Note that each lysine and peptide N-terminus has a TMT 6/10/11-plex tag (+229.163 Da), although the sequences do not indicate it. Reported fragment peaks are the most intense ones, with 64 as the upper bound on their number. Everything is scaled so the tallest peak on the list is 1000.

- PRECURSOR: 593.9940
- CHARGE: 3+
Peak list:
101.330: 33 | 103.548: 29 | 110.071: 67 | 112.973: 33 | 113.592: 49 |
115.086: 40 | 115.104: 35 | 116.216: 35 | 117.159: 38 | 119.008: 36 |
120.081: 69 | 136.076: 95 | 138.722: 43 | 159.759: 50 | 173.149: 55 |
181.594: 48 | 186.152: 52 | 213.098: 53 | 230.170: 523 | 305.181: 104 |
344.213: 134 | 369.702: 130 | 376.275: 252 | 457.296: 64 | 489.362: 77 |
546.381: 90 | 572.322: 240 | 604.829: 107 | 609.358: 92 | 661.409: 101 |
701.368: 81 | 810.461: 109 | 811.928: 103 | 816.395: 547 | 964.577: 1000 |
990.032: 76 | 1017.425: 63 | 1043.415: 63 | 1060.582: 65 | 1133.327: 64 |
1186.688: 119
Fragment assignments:
- 376.275: y1
- 489.362: y2
- 546.381: y3
- 661.409: y4
- 964.577: y6
- 604.829: y8++
- 344.213: b1
- 457.296: b2
- 572.322: b3
- 701.368: b4
- 816.395: b5
- 120.081: F immonium
- 230.170: intact tag
Call: NIDEDFRDGLK [99%]
Modifications: only the fixed ones
Formula: C72[13C]8H128N18[15N]2O25
Calculated monoisotopic mass: 1778.9569 Da
Matched intensity: 65%
Cleavages seen: 9 of 10
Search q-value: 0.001
From protein: Actinin alpha 4 (ACTN4, A0A8C0N6D7)
Location: 73-83
Organism: Canis lupus
Cleavage: one end was not made by the enzyme
Stretches of unproven order: F6-R7

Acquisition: Sample organism: Canis lupus familiaris. Cleaved with trypsin. The mass spectrometer was Orbitrap Fusion Lumos.